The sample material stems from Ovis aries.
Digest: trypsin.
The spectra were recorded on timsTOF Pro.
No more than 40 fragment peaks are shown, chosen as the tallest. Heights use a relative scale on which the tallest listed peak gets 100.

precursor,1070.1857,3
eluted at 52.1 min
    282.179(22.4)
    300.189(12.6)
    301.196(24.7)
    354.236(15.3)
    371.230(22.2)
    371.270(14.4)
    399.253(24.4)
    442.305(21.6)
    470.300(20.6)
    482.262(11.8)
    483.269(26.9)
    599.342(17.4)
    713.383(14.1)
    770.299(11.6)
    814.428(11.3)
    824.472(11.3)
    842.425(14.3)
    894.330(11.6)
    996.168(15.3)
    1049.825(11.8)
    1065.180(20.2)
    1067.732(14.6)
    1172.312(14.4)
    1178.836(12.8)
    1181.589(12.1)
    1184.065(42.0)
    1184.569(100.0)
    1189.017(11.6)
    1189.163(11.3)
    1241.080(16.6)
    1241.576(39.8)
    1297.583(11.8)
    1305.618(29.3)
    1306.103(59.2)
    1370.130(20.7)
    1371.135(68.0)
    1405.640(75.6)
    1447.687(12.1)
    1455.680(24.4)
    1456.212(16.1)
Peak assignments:
282.18: b3-H2O
300.19: b3
371.23: internal-SLVA
399.25: b4
442.31: a5
470.30: b5
483.27: y5
599.34: b6
814.43: a8
824.47: y8
842.43: b8
1184.07: y21(2+)
1184.57: y21(2+) M+1
1241.08: y22(2+)
1241.58: y22(2+) M+1
1305.62: y23(2+)
1370.13: y24(2+)
1405.64: y25(2+)
Likeliest peptide: VSLVAEENPFSMAMLLSEEC[+57.0215]FILDHGAAK [90%]
Modifications: carbamidomethylation on C20 | Elemental formula: C141H222N34O45S3 | Calculated mass: 3207.5290 Da | Mass error: +1.9 ppm | Explained intensity: 56% | Backbone bonds with an ion: 8 of 28 | Measured neutral mass: 3207.535 Da | Order not shown by the fragments: V1-L3, P9-F21, I22-D24, H25-K29